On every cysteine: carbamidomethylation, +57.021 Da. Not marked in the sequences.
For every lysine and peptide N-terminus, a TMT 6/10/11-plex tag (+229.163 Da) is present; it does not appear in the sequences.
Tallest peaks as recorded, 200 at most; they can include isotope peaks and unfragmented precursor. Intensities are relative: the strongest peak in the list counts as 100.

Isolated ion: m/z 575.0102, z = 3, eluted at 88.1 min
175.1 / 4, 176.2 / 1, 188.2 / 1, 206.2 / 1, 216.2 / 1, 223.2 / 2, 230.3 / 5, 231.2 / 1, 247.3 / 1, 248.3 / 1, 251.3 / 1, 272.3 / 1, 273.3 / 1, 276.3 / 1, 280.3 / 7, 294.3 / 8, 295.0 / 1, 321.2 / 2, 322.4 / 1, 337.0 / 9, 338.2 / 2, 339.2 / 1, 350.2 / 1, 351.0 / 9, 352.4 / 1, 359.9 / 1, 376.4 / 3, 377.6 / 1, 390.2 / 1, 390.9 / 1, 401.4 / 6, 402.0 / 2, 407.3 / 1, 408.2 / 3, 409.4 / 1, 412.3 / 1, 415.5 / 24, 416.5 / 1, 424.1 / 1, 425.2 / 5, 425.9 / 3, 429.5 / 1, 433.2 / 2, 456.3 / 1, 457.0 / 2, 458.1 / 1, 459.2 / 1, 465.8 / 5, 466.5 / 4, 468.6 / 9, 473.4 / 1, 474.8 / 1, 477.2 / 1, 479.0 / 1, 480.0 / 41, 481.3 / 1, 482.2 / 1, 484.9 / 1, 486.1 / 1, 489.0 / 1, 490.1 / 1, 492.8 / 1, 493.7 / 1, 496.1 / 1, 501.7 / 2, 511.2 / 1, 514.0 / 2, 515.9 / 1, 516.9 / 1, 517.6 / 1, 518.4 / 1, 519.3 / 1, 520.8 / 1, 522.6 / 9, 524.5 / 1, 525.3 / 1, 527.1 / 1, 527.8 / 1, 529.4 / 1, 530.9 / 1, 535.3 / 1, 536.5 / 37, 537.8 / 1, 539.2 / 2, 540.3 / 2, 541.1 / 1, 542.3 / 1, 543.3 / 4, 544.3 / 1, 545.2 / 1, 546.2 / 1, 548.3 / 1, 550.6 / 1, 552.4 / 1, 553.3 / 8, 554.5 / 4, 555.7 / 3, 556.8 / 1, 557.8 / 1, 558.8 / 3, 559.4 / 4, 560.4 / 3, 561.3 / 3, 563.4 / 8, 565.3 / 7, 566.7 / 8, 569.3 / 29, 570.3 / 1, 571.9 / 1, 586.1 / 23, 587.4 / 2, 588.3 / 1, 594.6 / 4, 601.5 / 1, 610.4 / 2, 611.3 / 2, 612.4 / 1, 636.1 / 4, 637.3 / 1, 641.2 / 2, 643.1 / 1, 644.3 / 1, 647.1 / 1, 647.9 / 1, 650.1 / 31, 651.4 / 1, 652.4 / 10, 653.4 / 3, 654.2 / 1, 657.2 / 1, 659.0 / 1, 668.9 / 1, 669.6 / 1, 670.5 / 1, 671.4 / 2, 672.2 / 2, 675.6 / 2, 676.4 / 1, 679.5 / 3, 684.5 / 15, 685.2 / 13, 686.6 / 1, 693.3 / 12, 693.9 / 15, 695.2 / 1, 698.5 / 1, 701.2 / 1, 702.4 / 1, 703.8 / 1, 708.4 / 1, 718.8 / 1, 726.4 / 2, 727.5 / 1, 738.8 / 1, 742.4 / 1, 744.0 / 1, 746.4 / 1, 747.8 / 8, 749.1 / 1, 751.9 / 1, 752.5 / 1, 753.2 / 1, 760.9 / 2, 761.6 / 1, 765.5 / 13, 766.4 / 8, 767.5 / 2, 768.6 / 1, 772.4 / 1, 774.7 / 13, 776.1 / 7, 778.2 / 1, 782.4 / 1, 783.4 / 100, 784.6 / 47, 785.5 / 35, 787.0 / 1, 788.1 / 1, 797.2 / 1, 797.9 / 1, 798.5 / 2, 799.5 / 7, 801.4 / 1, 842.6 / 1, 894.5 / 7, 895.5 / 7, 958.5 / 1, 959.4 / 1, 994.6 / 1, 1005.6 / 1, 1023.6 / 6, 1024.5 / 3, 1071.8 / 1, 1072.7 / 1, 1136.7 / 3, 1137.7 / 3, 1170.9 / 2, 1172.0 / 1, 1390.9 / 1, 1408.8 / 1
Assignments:
y1+	175.1
b1++	294.3
y2-NH3+	321.2
b2++	351.0
y3-NH3+	408.2
y3-NH3+ 13C	409.4
b3++	415.5
y3+	425.2
b4++	480.0
b5++	536.5
y4+	553.3
a1+	559.4
b6++	586.1
b7++	650.1
y5+	652.4
y5+ 13C	653.4
b8-H2O++	684.5
b8++	693.3
y6+	765.5
y6+ 13C	766.4
b9++	774.7
y7+	894.5
y8+	1023.6
y8+ 13C	1024.5
y9+	1136.7
Peptide call: KIEEIVQSYR (prob. 0.99)
Mods: only the fixed ones | Formula: C72[13C]8H133N17[15N]2O22 | Mass error: +0.4 ppm | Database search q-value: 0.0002 | Neutral mass: 1722.009 Da

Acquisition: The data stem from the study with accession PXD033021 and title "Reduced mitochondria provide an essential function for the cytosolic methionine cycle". Sample species: Paratrimastix pyriformis. Recorded for this sample: material: cells; tmt channels: differential centrifugation subcellular fractions (LOPIT). Enzyme: trypsin. Instrument: Orbitrap Fusion; fragmentation: CID. Fragments were measured at unit resolution, so match them within 0.5 m/z.